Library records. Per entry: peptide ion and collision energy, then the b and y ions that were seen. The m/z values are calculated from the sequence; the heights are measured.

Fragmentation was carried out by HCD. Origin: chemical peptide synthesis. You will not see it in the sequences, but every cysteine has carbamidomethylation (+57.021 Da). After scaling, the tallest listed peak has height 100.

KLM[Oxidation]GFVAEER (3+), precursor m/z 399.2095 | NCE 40
[175.119,76] = y1;
[195.114,12] = b3(2+);
[242.186,6] = b2;
[304.162,85] = y2;
[389.222,6] = b3;
[433.204,45] = y3;
[446.243,18] = b4;
[504.241,100] = y4;
[593.312,16] = b5;
[603.310,14] = y5;
[692.380,3] = b6

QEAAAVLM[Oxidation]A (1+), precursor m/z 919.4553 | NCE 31
[237.090,63] = y2;
[258.108,34] = b2;
[329.146,59] = b3;
[350.174,70] = y3;
[400.183,53] = b4;
[449.243,11] = y4;
[471.220,100] = b5;
[570.288,67] = b6;
[683.372,18] = b7;
[830.408,5] = b8

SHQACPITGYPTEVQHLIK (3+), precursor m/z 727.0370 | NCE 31
[147.113,23] = y1;
[187.144,1] = y3(2+);
[225.098,47] = b2;
[260.197,11] = y2;
[292.616,7] = b5(2+);
[341.142,21] = b6(2+);
[353.157,24] = b3;
[373.281,6] = y3;
[397.684,8] = b7(2+);
[424.194,18] = b4;
[448.208,14] = b8(2+);
[476.719,10] = b9(2+);
[484.282,7] = y8(2+);
[510.340,21] = y4;
[532.809,75] = y9(2+);
[558.251,2] = b10(2+);
[584.225,87] = b5;
[614.340,7] = y10(2+);
[638.398,15] = y5;
[642.851,1] = y11(2+);
[681.277,5] = b6;
[737.467,17] = y6;
[794.361,21] = b7;
[798.443,4] = y14(2+);
[866.509,21] = y7;
[895.409,7] = b8;
[952.431,44] = b9;
[967.557,26] = y8;
[1064.610,100] = y9;
[1115.494,22] = b10;
[1227.673,4] = y10;
[1284.695,14] = y11;
[1385.742,11] = y12;
[1595.879,2] = y14

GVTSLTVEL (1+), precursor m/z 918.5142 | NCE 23
[258.145,7] = b3;
[261.145,7] = y2;
[345.177,7] = b4;
[458.261,35] = b5;
[461.261,16] = y4;
[559.309,74] = b6;
[574.345,12] = y5;
[658.377,100] = b7;
[661.377,9] = y6;
[762.424,9] = y7;
[787.420,74] = b8

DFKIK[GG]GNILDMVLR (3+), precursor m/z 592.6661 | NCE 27
[175.119,3] = y1;
[263.103,8] = b2;
[288.203,5] = y2;
[373.715,5] = y6(2+);
[387.271,9] = y3;
[391.198,3] = b3;
[430.257,3] = y7(2+);
[459.246,6] = b7(2+);
[487.279,2] = y8(2+);
[504.282,8] = b4;
[515.788,22] = b8(2+);
[518.312,23] = y4;
[572.330,10] = b9(2+);
[629.843,6] = b10(2+);
[633.339,100] = y5;
[636.858,8] = y10(2+);
[693.400,7] = y11(2+);
[695.363,2] = b11(2+);
[746.420,83] = b5;
[757.448,18] = y12(2+);
[803.441,5] = b6;
[859.507,9] = y7;
[917.484,12] = b7;
[973.550,2] = y8;
[1030.568,21] = b8

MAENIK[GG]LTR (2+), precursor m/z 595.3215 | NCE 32
[175.119,23] = y1;
[203.085,43] = b2;
[276.167,31] = y2;
[332.127,17] = b3;
[372.740,4] = y5(2+);
[389.251,46] = y3;
[429.761,5] = y6(2+);
[446.170,14] = b4;
[494.283,7] = y7(2+);
[529.801,12] = y8(2+);
[559.254,7] = b5;
[631.389,100] = y4;
[744.473,41] = y5;
[858.516,77] = y6;
[987.558,84] = y7;
[1058.595,48] = y8

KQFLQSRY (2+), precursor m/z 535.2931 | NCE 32
[182.081,9] = y1;
[257.161,8] = b2;
[338.182,1] = y2;
[404.229,4] = b3;
[425.214,13] = y3;
[444.756,2] = b7(2+);
[517.313,1] = b4;
[553.273,21] = y4;
[666.357,28] = y5;
[813.425,100] = y6;
[941.484,60] = y7

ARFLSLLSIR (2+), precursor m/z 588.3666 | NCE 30
[175.119,100] = y1;
[228.146,42] = b2;
[288.203,10] = y2;
[375.235,16] = y3;
[488.319,31] = y4;
[601.403,13] = y5;
[688.435,86] = y6;
[801.498,66] = b7;
[888.530,52] = b8;
[948.588,80] = y8;
[1001.614,49] = b9

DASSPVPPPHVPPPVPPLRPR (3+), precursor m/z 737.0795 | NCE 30
[175.119,5] = y1;
[187.071,17] = b2;
[274.103,7] = b3;
[361.135,4] = b4;
[368.235,20] = y6(2+);
[458.188,5] = b5;
[514.822,6] = y9(2+);
[557.257,2] = b6;
[563.348,24] = y10(2+);
[591.301,3] = b12(2+);
[729.938,10] = y13(2+);
[735.462,8] = y6;
[778.465,13] = y14(2+);
[826.991,100] = y15(2+);
[876.525,7] = y16(2+);
[925.052,63] = y17(2+);
[985.474,2] = b10;
[1012.084,8] = y19(2+);
[1084.542,6] = b11;
[1125.689,9] = y10